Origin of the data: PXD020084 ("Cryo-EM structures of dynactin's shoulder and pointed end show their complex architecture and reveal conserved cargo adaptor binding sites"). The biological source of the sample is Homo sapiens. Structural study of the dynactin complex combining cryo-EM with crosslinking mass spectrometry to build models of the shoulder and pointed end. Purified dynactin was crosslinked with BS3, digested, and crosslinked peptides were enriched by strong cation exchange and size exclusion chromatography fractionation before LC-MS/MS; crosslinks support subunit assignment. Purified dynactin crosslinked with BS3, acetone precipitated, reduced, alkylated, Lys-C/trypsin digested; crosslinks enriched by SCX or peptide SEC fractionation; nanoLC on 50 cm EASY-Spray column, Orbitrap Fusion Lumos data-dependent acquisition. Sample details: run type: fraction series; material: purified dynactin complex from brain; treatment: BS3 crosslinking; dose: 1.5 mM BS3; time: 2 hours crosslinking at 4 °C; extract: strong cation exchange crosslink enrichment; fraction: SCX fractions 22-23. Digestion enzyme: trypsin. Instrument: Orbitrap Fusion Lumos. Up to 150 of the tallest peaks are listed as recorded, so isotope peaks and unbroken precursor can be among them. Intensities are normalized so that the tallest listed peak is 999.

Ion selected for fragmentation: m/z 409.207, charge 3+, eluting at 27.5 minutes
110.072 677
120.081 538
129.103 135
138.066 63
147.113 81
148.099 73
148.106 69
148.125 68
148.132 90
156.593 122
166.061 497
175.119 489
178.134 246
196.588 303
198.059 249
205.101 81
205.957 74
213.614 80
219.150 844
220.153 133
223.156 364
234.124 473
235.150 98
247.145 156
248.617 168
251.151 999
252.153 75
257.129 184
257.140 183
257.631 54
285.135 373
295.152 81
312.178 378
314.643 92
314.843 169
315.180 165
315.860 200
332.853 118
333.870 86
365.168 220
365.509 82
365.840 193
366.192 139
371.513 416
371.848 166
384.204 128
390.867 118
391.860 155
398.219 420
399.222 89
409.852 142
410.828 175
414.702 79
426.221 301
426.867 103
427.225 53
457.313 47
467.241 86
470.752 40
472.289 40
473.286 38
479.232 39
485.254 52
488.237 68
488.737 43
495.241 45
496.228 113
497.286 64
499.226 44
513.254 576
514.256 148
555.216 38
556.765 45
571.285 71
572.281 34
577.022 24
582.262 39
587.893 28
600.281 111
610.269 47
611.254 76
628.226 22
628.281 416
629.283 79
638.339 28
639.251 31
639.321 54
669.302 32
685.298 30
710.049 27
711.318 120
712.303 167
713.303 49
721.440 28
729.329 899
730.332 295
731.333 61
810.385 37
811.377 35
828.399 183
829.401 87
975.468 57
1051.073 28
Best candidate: LHFVTDSNHR, firm
Formula: C53H80N18O16 | Theoretical neutral mass: 1224.6000 Da | Cleavages seen: 9 of 9
Assigned peaks: imm(H) at 110.072, imm(F) at 120.081, y2²⁺ at 156.593, y1 at 175.119, y3-NH3²⁺ at 205.101, y3²⁺ at 213.614, internal-FV-CO at 219.150, internal-FV-CO iso1 at 220.153, a2 at 223.156, internal-FV at 247.145, y4-NH3²⁺ at 248.617, b2 at 251.151, b2 iso1 at 252.153, y4²⁺ at 257.129, internal-HF-CO at 257.140, y4²⁺ iso1 at 257.631, internal-HF at 285.135, y2-NH3 at 295.152, y2 at 312.178, y5²⁺ at 314.643, y6²⁺ at 365.168, y9³⁺ at 371.513, y9³⁺ iso1 at 371.848, internal-HFV at 384.204, b3 at 398.219, b3 iso1 at 399.222, y7²⁺ at 414.702, y3 at 426.221, y3 iso1 at 427.225, y8-H2O²⁺ at 479.232, internal-HFVT at 485.254, y8²⁺ at 488.237, y8²⁺ iso1 at 488.737, y4-H2O at 495.241, y4-NH3 at 496.228, b4 at 497.286, y4 at 513.254, y4 iso1 at 514.256, y9²⁺ at 556.765, y5-H2O at 610.269, y5-NH3 at 611.254, y5 at 628.281, y5 iso1 at 629.283, y6-H2O at 711.318, y6-NH3 at 712.303, y6-NH3 iso1 at 713.303, y6 at 729.329, y6 iso1 at 730.332, y6 iso2 at 731.333, y7-H2O at 810.385, y7-NH3 at 811.377, y7 at 828.399, y7 iso1 at 829.401, y8 at 975.468